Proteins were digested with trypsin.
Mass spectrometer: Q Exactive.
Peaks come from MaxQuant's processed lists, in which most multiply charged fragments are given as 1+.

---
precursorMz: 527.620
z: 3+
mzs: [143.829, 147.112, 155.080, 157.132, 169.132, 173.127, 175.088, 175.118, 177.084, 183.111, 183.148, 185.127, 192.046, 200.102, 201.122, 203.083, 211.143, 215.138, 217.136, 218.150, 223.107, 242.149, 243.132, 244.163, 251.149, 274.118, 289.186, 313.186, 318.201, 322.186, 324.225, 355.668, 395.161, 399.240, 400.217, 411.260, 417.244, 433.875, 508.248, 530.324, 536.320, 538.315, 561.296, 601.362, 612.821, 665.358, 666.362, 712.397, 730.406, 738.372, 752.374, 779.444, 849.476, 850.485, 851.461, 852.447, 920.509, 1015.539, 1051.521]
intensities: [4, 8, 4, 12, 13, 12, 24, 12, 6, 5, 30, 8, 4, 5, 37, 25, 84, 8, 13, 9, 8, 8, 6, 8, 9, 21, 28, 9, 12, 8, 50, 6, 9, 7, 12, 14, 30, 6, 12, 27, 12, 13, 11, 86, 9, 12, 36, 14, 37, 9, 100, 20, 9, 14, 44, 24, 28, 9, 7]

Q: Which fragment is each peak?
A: 147.112 [y1]; 218.150 [y2]; 289.186 [y3]; 417.244 [y4]; 530.324 [y5]; 601.362 [y6]; 730.406 [y7]; 1015.539 [y10]; 752.374 [b7]; 1051.521 [b10]; 201.122 [y2-NH3]; 400.217 [y4-NH3]; 712.397 [y7-H2O]; 217.136 [a2]; 157.132 [AL-CO internal]; 185.127 [AL internal]; 200.102 [QA internal]; 242.149 [LQ internal]; 251.149 [LH internal]; 313.186 [ALQ internal]; 322.186 [LHA internal]

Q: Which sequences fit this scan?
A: LMLHAADVEALQAAK
Certainty: very high
Competing matches: none in contention

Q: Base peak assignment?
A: At m/z 752.374: b7, corresponding to the first 7 residues (LMLHAAD), charge 1+.

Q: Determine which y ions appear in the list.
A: y1, y2, y3, y4, y5, y6, y7 and y10.